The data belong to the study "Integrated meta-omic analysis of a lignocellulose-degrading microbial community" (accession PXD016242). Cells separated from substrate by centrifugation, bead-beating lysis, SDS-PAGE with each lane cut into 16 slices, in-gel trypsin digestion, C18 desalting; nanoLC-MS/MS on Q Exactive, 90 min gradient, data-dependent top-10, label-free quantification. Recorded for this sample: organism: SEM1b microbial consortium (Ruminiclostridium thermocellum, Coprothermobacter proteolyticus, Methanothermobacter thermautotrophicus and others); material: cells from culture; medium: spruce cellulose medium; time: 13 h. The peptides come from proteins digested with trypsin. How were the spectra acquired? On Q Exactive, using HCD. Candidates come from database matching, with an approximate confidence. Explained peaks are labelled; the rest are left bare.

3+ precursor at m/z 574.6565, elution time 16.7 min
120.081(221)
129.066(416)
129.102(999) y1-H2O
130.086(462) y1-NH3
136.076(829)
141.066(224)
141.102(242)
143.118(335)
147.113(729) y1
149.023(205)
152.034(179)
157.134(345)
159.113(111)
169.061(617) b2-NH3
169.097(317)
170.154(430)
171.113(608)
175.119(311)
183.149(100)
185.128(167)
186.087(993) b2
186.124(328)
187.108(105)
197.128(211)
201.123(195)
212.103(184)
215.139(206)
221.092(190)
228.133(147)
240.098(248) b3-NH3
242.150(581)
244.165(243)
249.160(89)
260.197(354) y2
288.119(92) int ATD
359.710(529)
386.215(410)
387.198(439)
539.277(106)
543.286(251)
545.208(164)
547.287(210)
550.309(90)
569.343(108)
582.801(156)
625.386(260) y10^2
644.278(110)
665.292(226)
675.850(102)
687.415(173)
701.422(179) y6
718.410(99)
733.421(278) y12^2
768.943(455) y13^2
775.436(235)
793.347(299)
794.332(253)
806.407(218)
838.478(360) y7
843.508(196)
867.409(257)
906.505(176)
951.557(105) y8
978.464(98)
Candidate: GQATDIK(cam)IHAEQIIK [moderate]
Neutral mass: 1720.948 Da